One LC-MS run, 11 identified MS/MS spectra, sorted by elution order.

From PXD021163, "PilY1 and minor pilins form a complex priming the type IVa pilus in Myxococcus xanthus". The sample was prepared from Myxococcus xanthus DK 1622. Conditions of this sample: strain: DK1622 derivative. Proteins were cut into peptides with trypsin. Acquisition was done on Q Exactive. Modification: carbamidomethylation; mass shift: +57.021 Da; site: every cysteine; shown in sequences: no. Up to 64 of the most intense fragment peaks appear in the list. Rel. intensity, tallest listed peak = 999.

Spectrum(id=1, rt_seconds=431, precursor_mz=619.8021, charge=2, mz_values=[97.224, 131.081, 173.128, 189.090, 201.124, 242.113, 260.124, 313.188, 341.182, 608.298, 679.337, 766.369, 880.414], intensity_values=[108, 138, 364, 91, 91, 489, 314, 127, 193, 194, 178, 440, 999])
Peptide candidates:
#1 SATVNSASTSASR	fairly high, 90%
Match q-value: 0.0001
Peak labels: y9 880.414, b3-H2O 242.113, y8 766.369, TV-CO internal 173.128, b3 260.124, y6 608.298, b4-H2O 341.182, y7 679.337, a2 131.081, TV internal 201.124

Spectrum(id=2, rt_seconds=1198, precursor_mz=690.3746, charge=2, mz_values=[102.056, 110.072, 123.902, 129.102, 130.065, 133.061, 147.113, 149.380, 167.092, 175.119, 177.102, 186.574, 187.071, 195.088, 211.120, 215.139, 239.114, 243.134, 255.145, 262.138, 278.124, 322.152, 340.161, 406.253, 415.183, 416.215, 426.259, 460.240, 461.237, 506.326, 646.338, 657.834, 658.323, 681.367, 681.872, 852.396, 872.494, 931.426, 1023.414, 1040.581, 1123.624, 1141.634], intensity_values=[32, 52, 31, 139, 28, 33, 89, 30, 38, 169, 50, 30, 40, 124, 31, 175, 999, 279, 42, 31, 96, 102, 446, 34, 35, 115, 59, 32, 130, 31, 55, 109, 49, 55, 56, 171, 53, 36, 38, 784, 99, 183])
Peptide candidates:
#1 THTPAGGTVQVVGR	fairly high, 90%
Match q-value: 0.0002
Peak labels: b2 239.114, y11 1040.581, b3 340.161, y12 1141.634, y1 175.119, b3-H2O 322.152, y12-H2O 1123.624, precursor-H2O²⁺ M+1 681.872, precursor-H2O²⁺ 681.367, y9 872.494, imm. H 110.072, a2 211.120

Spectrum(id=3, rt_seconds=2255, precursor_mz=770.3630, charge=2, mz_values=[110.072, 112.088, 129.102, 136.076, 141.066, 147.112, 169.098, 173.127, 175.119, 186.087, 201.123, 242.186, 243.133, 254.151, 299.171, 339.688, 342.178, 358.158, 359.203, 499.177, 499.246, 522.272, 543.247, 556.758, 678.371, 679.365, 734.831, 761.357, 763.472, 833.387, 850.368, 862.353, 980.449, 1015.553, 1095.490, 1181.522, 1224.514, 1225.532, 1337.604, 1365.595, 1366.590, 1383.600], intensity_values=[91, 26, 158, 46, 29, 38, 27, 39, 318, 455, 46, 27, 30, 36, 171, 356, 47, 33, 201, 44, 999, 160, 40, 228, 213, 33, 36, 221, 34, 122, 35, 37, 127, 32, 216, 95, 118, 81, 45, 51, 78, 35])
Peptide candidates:
#1 ANLEDFGDRYPSR	high, 99%
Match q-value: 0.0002
Peak labels: y8²⁺ 499.246, b2 186.087, y1 175.119, y9²⁺ 556.758, precursor-H2O²⁺ 761.357, y9-NH3 1095.490, y5 678.371, y3 359.203, b3 299.171, y4 522.272, y8-NH3 980.449, y7-NH3 833.387, y10-NH3 1224.514, b10 1181.522, b12 M+1 1366.590, b12 1365.595, y3-NH3 342.178, imm. Y 136.076, y11-NH3 1337.604, b5 543.247, b8 862.353, y12²⁺ 734.831, LED internal 358.158, LE internal 243.133, imm. R-NH3 112.088

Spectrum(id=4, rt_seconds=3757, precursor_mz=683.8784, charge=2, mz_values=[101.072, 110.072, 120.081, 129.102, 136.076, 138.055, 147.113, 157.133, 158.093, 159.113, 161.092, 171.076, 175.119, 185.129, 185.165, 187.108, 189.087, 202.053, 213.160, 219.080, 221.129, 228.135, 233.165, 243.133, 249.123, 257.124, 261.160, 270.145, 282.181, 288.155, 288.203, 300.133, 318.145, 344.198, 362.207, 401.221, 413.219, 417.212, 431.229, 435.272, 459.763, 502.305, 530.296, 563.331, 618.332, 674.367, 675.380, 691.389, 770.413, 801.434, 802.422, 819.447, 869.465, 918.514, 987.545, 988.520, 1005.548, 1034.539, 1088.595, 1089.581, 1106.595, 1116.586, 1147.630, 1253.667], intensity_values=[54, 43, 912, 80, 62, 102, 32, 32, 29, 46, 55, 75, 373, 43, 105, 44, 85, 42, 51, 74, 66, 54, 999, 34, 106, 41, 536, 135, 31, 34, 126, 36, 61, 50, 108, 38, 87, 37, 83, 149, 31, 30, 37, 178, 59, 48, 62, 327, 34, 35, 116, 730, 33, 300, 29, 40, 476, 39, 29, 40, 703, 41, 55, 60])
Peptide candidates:
#1 LFTSVQQQFIR	high, 99%
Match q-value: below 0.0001
Peak labels: a2 233.165, imm. F 120.081, y6 819.447, y9 1106.595, b2 261.160, y8 1005.548, y1 175.119, y5 691.389, y7 918.514, y4 563.331, y3 435.272, TSV-H2O internal 270.145, y2 288.203, y6-NH3 802.422, b3 362.207, FT internal 249.123, TS internal 189.087, b4-H2O 431.229, TS-H2O internal 171.076, FT-CO internal 221.129, y10 1253.667, y10-H2O²⁺ 618.332, TS-CO internal 161.092, VQ internal 228.135, imm. Q 101.072, b3-H2O 344.198, y5-NH3 674.367, SV-CO internal 159.113, SV internal 187.108, QQ internal 257.124, y8-NH3 988.520, b5-H2O 530.296, TSV internal 288.155, y7²⁺ 459.763, y8-H2O 987.545, y1-NH3 158.093

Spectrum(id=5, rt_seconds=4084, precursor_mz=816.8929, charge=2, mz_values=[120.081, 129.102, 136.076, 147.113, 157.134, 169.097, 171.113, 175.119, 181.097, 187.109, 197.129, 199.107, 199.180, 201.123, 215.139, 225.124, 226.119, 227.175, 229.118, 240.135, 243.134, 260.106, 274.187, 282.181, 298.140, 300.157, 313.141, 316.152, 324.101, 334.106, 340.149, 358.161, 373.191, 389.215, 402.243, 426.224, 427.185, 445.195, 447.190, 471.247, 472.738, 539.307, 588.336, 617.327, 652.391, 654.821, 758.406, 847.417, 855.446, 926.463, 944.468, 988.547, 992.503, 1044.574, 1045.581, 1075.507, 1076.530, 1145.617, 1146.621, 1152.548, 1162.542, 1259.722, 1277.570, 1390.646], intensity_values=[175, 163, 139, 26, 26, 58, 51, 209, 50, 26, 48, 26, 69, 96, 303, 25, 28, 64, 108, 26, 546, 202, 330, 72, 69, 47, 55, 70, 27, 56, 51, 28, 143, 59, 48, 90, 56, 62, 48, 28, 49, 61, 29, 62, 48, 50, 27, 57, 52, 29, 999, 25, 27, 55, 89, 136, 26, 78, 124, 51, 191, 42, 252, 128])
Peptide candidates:
#1 IEIDSMPTELDDVR	high, 99%
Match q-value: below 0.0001
Peak labels: y8 944.468, b2 243.134, y2 274.187, a2 215.139, y11 1277.570, y1 175.119, y10 1162.542, y9 1075.507, y12 1390.646, ID internal 229.118, ID-CO internal 201.123, IDS internal 316.152, IDS-H2O internal 298.140, EIDS internal 445.195, y5 617.327, y3 389.215, y7 847.417, DSM internal 334.106, PT-CO internal 171.113, EID-H2O internal 340.149, PT-H2O internal 181.097, y8²⁺ 472.738, IDSM internal 447.190, y8-H2O 926.463, EID internal 358.161, b4 471.247, PT internal 199.107, b2-H2O 225.124

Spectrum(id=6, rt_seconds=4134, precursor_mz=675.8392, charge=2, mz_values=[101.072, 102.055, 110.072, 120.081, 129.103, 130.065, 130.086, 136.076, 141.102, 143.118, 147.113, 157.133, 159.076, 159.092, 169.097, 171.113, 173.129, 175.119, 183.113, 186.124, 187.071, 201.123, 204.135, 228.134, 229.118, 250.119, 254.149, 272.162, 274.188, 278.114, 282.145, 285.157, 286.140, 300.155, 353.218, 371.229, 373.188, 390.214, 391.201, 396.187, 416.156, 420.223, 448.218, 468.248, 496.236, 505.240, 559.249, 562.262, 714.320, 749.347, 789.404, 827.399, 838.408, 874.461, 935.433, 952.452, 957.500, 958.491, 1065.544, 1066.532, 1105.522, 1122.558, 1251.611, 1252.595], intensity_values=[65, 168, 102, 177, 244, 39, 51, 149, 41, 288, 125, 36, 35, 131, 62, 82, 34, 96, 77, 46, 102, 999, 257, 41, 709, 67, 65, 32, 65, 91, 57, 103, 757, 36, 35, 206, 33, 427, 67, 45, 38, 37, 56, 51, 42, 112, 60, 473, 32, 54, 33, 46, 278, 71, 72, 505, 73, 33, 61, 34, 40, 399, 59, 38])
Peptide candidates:
#1 VEGINYLGDWGK	high, 99%
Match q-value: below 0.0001
Peak labels: a2 201.123, b3 286.140, b2 229.118, y8 952.452, y5 562.262, y3 390.214, y10 1122.558, GI-CO internal 143.118, y7 838.408, y2 204.135, y1-H2O 129.103, imm. E 102.055, imm. Y 136.076, imm. W 159.092, y1 147.113, y4 505.240, GIN internal 285.157, EG internal 187.071, NY internal 278.114, GI internal 171.113, y8-NH3 935.433, INY internal 391.201, NY-CO internal 250.119, y9 1065.544, y11 1251.611, EGI-H2O internal 282.145, GINY internal 448.218, y1-NH3 130.086, y2-H2O 186.124, b5-NH3 496.236, IN internal 228.134, y10-NH3 1105.522, GDWG internal 416.156, EGI internal 300.155, EG-CO internal 159.076, y3-NH3 373.188

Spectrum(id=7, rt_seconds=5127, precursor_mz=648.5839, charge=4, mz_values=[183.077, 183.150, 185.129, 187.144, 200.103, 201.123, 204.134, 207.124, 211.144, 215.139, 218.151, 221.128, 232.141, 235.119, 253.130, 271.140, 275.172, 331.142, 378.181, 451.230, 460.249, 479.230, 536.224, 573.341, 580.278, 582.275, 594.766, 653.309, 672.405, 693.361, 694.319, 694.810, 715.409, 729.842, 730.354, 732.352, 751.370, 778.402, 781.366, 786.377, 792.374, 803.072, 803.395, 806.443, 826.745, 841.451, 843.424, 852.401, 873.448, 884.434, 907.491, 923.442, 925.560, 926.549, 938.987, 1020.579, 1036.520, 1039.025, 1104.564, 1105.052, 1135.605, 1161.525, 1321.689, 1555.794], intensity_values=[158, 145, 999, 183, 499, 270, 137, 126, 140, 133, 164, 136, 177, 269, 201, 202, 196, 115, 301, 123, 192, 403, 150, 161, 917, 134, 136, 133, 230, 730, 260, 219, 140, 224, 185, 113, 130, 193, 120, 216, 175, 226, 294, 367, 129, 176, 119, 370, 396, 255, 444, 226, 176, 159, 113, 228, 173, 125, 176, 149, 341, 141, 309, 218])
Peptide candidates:
#1 LAAQMAEHLAPHWDLTLLTTCAK	high, 99%
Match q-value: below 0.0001
Peak labels: b2 185.129, y5 580.278, y6 693.361, AQ internal 200.103, y8 907.491, y4 479.230, b8 852.401, y7 806.443, y10 1135.605, y11 1321.689, y3 378.181, y2-NH3 201.123, PH internal 235.119, b16-H2O²⁺ 884.434, y9 1020.579, y21³⁺ 803.072, y13 1555.794, b14²⁺ 786.377, AAQ internal 271.140, y13²⁺ 778.402, LT-CO internal 187.144, y19²⁺ 1104.564, b10 1036.520, y2 218.151, PHWD internal 536.224, LT internal 215.139, y22³⁺ 826.745, PH-CO internal 207.124, y18²⁺ 1039.025, AEHL internal 451.230, AQM internal 331.142, y16²⁺ 938.987

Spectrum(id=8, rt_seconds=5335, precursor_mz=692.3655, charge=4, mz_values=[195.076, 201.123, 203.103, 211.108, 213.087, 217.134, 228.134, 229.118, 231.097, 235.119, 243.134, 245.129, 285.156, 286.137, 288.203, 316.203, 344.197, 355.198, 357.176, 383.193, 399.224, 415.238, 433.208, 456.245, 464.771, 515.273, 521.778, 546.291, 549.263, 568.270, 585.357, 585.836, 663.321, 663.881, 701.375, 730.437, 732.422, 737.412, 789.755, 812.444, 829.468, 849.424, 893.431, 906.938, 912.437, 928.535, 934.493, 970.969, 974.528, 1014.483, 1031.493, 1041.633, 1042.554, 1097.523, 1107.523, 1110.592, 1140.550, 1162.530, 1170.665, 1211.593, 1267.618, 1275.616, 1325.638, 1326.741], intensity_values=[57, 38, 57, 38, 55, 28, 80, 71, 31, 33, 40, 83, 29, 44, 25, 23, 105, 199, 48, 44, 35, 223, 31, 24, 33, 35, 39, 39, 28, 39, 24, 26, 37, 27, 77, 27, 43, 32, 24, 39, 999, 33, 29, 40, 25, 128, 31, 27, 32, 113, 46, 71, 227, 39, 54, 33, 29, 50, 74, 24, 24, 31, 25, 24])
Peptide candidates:
#1 ETGINAPHTAGMLFGVELVPFNRPAK	fairly high, 90%
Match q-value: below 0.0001
Peak labels: y7 829.468, y19²⁺ 1042.554, y7²⁺ 415.238, y8 928.535, VPF internal 344.197, PF internal 245.129, IN internal 228.134, y10 1170.665, VE internal 229.118, y9 1041.633, a2 203.103, b2-H2O 213.087, b12-H2O 1162.530, b11-H2O 1031.493, b4-H2O 383.193, y6 732.422, EL internal 243.134, y7-NH3 812.444, b6-H2O 568.270, VE-H2O internal 211.108, y2-NH3 201.123, GVEL internal 399.224, PFNR internal 515.273, PH internal 235.119, y8²⁺ 464.771, y13²⁺ 737.412, FGVE internal 433.208, b2 231.097, b13-H2O 1275.616, GIN internal 285.156, PF-CO internal 217.134, y12²⁺ 663.881, y10²⁺ 585.836, y12 1326.741

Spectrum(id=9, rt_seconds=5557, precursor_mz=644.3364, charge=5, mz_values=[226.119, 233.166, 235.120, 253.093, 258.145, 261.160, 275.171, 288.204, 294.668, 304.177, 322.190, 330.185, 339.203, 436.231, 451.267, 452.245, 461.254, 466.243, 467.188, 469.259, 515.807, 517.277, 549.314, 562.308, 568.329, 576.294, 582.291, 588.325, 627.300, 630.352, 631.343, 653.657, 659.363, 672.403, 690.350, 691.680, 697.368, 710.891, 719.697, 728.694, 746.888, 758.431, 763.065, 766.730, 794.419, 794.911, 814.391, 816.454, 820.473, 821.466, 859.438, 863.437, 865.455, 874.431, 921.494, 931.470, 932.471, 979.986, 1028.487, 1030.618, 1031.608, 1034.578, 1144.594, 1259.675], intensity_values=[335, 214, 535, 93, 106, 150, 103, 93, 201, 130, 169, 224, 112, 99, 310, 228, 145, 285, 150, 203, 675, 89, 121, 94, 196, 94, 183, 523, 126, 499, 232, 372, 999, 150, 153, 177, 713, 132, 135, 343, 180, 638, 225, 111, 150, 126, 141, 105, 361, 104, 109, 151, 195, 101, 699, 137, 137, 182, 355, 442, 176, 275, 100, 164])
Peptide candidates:
#1 HALFVEPHPGFFLHDVDPQLYVAHYLR	high, 99%
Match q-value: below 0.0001
Peak labels: y5 659.363, b6 697.368, y7 921.494, y6 758.431, PH internal 235.120, y4 588.325, y10²⁺ 630.352, b17³⁺ 653.657, b19³⁺ 728.694, PQ internal 226.119, y3 451.267, b8²⁺ 466.243, y8 1034.578, y19³⁺ 763.065, y5²⁺ 330.185, LF-CO internal 233.166, b4 469.259, y4²⁺ 294.668, b5 568.329, b15³⁺ 582.291, b17²⁺ 979.986, b13²⁺ 746.888, b3 322.190, b12²⁺ 690.350, y14²⁺ 863.437, LF internal 261.160, b7 794.419, HDVD internal 467.188, y7²⁺ 461.254, b8 931.470, b8 M+1 932.471, b3-H2O 304.177, y13²⁺ 794.911, PQL internal 339.203, y2 288.204, HD internal 253.093

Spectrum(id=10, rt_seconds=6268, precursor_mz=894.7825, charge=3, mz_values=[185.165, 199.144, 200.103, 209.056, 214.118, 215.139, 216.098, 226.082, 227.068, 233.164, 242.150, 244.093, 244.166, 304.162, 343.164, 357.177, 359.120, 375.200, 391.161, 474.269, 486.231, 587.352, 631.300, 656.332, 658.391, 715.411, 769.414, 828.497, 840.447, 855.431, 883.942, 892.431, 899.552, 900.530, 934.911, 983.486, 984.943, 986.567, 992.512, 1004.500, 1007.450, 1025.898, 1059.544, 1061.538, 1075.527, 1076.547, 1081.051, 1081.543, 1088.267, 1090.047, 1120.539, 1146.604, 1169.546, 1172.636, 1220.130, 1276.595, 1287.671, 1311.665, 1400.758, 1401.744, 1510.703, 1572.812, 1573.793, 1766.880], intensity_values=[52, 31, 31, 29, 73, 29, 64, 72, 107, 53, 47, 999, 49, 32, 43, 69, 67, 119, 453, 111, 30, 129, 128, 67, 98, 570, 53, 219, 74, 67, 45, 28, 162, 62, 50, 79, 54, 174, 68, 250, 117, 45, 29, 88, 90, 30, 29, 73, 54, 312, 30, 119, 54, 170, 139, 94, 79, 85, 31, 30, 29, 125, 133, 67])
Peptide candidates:
#1 DQFLGGVAQGHGDLDWSALGALVAER	high, 99%
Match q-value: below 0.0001
Peak labels: b2 244.093, y7 715.411, b3 391.161, y22²⁺ 1090.047, y8 828.497, y10 986.567, y11 1172.636, y24²⁺ 1220.130, y5 587.352, y15 1572.812, y3 375.200, y23²⁺ 1146.604, y4 474.269, b2-NH3 227.068, y6 658.391, y21²⁺ 1061.538, y12 1287.671, y19²⁺ 983.486, y22-NH3²⁺ 1081.543, GGV internal 214.118, b2-H2O 226.082, y16²⁺ 855.431, y17 1766.880, a2 216.098, ALG internal 242.150, y17²⁺ 883.942, y2 304.162, AQ internal 200.103, y13 1400.758, b4-H2O 486.231, y22-H2O²⁺ 1081.051, b15 1510.703

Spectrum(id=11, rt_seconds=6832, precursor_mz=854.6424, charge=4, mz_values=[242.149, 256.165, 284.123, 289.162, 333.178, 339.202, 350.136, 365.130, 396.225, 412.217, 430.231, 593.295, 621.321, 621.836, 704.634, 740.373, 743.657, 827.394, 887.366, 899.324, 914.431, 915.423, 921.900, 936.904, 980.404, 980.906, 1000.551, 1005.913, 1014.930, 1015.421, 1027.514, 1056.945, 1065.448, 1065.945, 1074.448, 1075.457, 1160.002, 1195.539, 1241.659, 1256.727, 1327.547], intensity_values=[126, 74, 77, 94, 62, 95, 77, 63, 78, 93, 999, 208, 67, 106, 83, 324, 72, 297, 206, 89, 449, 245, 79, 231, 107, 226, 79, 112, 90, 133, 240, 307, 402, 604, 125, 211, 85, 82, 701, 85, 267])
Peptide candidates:
#1 SFMDGFRYDAHPMSMVSSTVAALSSFYPDAK	fairly high, 90%
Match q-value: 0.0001
Peak labels: y4 430.231, b19-NH3²⁺ 1065.945, y8 914.431, b19-H2O²⁺ 1065.448, y6 740.373, y7 827.394, b11 1327.547, y9 1027.514, b16²⁺ 936.904, b17²⁺ M+1 980.906, y5 593.295, b15²⁺ 887.366, b18-NH3²⁺ 1015.421, VAA internal 242.149, b19²⁺ 1074.448, b17²⁺ 980.404, y4-H2O 412.217, b18-H2O²⁺ 1014.930, PDA internal 284.123, YDA internal 350.136, AAL internal 256.165, y3 333.178